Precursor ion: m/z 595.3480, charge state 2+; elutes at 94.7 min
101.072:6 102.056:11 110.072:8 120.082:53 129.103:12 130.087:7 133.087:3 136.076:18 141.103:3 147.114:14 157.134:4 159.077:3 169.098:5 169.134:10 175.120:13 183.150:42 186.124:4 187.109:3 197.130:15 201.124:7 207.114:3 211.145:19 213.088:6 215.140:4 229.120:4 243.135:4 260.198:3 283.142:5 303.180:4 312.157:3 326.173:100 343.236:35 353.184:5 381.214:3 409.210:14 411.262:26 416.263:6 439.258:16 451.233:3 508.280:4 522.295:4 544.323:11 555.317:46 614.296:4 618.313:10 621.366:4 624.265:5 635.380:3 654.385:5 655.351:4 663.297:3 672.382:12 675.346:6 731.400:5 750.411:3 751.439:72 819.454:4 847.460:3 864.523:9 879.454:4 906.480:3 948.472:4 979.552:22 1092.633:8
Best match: PLDIPVPDPVK
How sure: 99%
Other candidates: none in contention
PTMs: none
Monoisotopic mass: 1188.6754 Da
Error: +5.1 ppm
Intensity explained: 66%
From protein: Proteasome activator complex subunit 1 (PSME1, Q06323)
Protein's organism: Homo sapiens
Precursor neutral mass: 1188.681 Da
Order taken from the database: P7-D8, P9-V10
Peak annotations: 147.114 (y1), 343.236 (y3), 555.317 (y5), 654.385 (y6), 751.439 (y7), 864.523 (y8), 979.552 (y9), 1092.633 (y10), 211.145 (b2), 326.173 (b3), 439.258 (b4), 635.380 (b6), 847.460 (b8), 129.103 (y1-H2O), 130.087 (y1-NH3), 183.150 (a2), 411.262 (a4), 169.134 (internal PV-CO), 197.130 (internal PV), 201.124 (internal LD-CO), 213.088 (internal PD), 229.120 (internal LD), 312.157 (internal VPD), 409.210 (internal PVPD)

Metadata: Organism of origin: Homo sapiens. Fragmentation by HCD.